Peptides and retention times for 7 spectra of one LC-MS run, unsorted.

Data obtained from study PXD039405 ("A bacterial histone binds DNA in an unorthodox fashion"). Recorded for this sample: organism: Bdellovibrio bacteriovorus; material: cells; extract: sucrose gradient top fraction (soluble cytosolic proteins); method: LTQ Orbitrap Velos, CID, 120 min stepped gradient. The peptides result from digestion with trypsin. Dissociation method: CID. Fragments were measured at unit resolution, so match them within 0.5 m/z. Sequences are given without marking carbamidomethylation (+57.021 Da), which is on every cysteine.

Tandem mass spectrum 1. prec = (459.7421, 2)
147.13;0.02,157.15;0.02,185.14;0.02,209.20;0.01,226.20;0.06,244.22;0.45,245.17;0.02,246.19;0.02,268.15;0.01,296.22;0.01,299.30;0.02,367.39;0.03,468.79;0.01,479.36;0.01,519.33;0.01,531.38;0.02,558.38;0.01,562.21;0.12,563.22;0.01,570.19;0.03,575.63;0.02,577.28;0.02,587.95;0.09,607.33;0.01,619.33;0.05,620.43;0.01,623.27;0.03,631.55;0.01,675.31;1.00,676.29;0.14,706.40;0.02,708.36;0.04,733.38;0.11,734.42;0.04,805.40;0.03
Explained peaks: 147.13 is y(1) +K | 244.22 is y(2) +P | 708.36 is y(6) | 805.40 is y(7) +P | 675.31 is b(6) | 226.20 is y(2)-18 | 676.29 is b(6) isotope
Ranking:
- IPMFADPK, probability 0.98
Retention time: 82.0 min

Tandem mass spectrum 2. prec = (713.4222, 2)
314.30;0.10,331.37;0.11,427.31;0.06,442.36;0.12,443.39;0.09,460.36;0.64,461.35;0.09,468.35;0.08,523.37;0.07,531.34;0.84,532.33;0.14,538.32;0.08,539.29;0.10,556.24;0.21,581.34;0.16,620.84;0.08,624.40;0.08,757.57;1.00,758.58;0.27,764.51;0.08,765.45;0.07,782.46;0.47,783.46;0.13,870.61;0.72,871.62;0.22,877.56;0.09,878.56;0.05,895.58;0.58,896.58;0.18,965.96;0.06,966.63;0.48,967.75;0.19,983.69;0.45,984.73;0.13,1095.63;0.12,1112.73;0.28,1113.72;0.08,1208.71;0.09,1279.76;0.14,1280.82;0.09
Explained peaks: 331.37 is y(3) +LAK | 460.36 is y(4) +E | 531.34 is y(5) +A | 757.57 is y(7) +LL | 870.61 is y(8) +L | 983.69 is y(9) +L | 1112.73 is y(10) +E | 620.84 is y(11)^2+ +Q | 556.24 is b(6) | 782.46 is b(8) +LL | 895.58 is b(9) +L | 966.63 is b(10) +A | 1095.63 is b(11) +E | 1208.71 is b(12) +L | 1279.76 is b(13) +A | 442.36 is y(4)-18 | 538.32 is b(6)-18 | 539.29 is b(6)-17 | 764.51 is b(8)-18 | 877.56 is b(9)-18 | 314.30 is y(3)-17 or b(4) | 461.35 is y(4) isotope | 532.33 is y(5) isotope | 758.58 is y(7) isotope | 783.46 is b(8) isotope | 871.62 is y(8) isotope | 896.58 is b(9) isotope | 967.75 is b(10) isotope | 984.73 is y(9) isotope | 1113.72 is y(10) isotope | 1280.82 is b(13) isotope
Ranking:
- GGAQELLLLAELAK, probability 0.99
Retention time: 130.2 min

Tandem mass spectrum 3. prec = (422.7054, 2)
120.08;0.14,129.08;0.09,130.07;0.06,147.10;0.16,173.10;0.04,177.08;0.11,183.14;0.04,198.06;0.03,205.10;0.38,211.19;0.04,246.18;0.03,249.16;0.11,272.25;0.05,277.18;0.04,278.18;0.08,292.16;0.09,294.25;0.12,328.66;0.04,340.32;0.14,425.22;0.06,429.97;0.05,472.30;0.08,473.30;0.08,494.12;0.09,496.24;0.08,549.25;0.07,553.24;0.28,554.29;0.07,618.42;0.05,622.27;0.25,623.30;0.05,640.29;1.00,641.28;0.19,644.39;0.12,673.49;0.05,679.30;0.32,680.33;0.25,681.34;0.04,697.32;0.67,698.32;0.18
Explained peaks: 147.10 is y(1) +K | 278.18 is y(2) +M | 425.22 is y(3) +F | 496.24 is y(4) +A | 553.24 is y(5) +G | 277.18 is y(5)^2+ | 640.29 is y(6) +S | 697.32 is y(7) +G | 205.10 is b(2) +FG | 292.16 is b(3) +S | 698.32 is b(7) | 129.08 is y(1)-18 | 622.27 is y(6)-18 | 340.32 is y(7)-18^2+ | 549.25 is b(6)-18 | 177.08 is a(2) | 554.29 is y(5) isotope | 641.28 is y(6) isotope
Ranking:
- FGSGAFMK, probability 0.99
Retention time: 66.8 min

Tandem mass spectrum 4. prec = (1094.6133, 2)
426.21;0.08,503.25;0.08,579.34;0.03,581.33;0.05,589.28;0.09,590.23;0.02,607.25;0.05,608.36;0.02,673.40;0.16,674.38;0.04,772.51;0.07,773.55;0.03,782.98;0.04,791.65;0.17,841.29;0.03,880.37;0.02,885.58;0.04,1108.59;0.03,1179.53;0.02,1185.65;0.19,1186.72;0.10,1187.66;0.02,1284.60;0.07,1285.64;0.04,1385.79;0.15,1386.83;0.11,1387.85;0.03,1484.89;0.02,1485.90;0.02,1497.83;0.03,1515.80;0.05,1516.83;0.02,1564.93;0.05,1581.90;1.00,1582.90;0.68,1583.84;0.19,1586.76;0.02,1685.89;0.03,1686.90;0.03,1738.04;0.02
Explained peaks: 503.25 is y(4) | 673.40 is y(6) +GI | 772.51 is y(7) +V | 885.58 is y(8) +L | 1185.65 is y(11) +NGE | 1284.60 is y(12) +V | 1385.79 is y(13) +T | 1484.89 is y(14) +V | 1581.90 is y(15) +P | 791.65 is y(15)^2+ | 1738.04 is y(17) +GV | 607.25 is b(6) | 1515.80 is b(15) | 1685.89 is b(17) +GI | 1564.93 is y(15)-17 | 589.28 is b(6)-18 | 1497.83 is b(15)-18 | 579.34 is a(6) | 608.36 is b(6) isotope | 674.38 is y(6) isotope | 773.55 is y(7) isotope | 1186.72 is y(11) isotope | 1386.83 is y(13) isotope | 1485.90 is y(14) isotope | 1516.83 is b(15) isotope | 1582.90 is y(15) isotope | 1686.90 is b(17) isotope
Ranking:
- YSISGVPVTVNGELVGILTNR, probability 0.90
Retention time: 129.9 min

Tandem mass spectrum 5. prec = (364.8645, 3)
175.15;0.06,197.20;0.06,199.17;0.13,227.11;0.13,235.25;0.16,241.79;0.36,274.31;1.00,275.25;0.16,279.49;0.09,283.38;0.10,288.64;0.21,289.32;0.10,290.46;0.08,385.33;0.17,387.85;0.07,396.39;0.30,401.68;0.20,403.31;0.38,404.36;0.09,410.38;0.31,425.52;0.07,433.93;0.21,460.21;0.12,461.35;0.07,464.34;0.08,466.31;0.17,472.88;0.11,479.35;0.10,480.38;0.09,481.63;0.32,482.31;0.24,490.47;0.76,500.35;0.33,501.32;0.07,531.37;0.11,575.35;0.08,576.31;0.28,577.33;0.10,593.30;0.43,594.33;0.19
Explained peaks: 175.15 is y(1) +R | 274.31 is y(2) +V | 403.31 is y(3) +E | 500.35 is y(4) +P | 433.93 is y(7)^2+ +HDN | 490.47 is y(8)^2+ +L | 227.11 is b(2) +IL | 479.35 is b(4) +HD | 593.30 is b(5) +N | 410.38 is b(7)^2+ +PE | 385.33 is y(3)-18 | 199.17 is a(2) | 404.36 is y(3) isotope | 501.32 is y(4) isotope | 594.33 is b(5) isotope
Ranking:
- ILHDNPEVR, probability 0.99
Retention time: 36.9 min

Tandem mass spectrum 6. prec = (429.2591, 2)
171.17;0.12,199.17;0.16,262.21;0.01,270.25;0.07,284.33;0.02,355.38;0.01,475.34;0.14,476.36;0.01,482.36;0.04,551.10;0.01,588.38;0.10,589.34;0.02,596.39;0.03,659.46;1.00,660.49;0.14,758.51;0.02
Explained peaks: 262.21 is y(2) +DK | 475.34 is y(5) +VGG | 588.38 is y(6) +I | 659.46 is y(7) +A | 758.51 is y(8) +V | 199.17 is b(2) +VV | 270.25 is b(3) +A | 482.36 is b(5) +IV | 596.39 is b(7) +GG | 171.17 is a(2) | 476.36 is y(5) isotope | 589.34 is y(6) isotope | 660.49 is y(7) isotope
Ranking:
- VVAIVGGDK, probability 0.99
Retention time: 48.9 min

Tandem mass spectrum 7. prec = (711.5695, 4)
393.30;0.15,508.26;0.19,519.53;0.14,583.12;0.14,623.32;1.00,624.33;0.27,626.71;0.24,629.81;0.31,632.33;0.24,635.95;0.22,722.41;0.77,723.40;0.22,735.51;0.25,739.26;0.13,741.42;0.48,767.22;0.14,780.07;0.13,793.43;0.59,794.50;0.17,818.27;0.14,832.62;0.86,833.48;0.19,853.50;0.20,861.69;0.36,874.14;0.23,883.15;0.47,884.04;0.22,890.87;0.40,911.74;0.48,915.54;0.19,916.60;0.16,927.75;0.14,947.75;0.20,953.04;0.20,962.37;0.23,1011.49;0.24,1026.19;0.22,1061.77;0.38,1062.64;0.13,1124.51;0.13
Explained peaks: 393.30 is y(3) +MSR | 508.26 is y(4) +D | 623.32 is y(5) +D | 722.41 is y(6) +V | 793.43 is y(7) +A | 739.26 is b(6) | 519.53 is b(9)^2+ +QGL | 767.22 is b(14)^2+ | 832.62 is b(15)^2+ +M | 883.15 is b(16)^2+ +T | 911.74 is b(17)^2+ +G | 962.37 is b(18)^2+ +T | 1026.19 is b(19)^2+ +Q | 1061.77 is b(20)^2+ +A | 741.42 is b(21)^3+ +V | 861.69 is b(24)^3+ +DDM | 890.87 is b(25)^3+ +S | 874.14 is b(16)-18^2+ | 953.04 is b(18)-18^2+ | 624.33 is y(5) isotope | 723.40 is y(6) isotope | 794.50 is y(7) isotope
Ranking:
- MHNEQVQGLVSHDGMTGTQAVDDMSR, probability 0.99
Retention time: 87.1 min